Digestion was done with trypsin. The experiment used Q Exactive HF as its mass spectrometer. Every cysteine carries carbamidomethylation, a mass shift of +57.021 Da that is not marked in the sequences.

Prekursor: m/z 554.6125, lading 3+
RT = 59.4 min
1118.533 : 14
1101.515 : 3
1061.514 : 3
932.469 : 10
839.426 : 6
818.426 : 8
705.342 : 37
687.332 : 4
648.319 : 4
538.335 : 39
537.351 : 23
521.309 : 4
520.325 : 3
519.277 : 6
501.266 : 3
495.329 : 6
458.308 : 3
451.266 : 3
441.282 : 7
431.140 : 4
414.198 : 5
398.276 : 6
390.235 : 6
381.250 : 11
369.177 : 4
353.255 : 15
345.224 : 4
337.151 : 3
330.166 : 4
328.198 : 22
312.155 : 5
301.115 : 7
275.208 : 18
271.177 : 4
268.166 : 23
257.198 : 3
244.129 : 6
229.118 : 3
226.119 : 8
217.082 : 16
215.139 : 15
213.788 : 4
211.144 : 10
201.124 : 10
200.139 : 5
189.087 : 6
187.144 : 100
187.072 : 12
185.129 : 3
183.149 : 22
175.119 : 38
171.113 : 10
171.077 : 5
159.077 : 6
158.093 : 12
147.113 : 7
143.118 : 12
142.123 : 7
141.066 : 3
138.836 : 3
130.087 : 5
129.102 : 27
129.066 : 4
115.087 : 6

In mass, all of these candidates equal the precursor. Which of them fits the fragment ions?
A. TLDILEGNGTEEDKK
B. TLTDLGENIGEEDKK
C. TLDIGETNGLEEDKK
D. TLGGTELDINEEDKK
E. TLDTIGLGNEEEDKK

Answer: B
Tally of matched b and y ions: 7 for A, 11 for B, 9 for C, 6 for D and 9 for E.

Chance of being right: 0.98
What each peak is:
- 187.14: a2
- 705.34: y6
- 129.10: y1-H2O
- 275.21: y2
- 215.14: b2
- 1118.53: y10
- 932.47: y8
- 818.43: y7
- 147.11: y1
- 301.12: internal GEN
- 390.24: y3
- 519.28: y4
- 414.20: internal LGEN
- 130.09: y1-NH3
- 312.16: internal LTD-H2O
- 330.17: internal LTD
- 431.14: internal GEED
- 648.32: y5
- 687.33: y6-H2O
- 501.27: y4-H2O
- 257.20: y2-H2O
- 1061.51: y9
- 1101.52: y10-NH3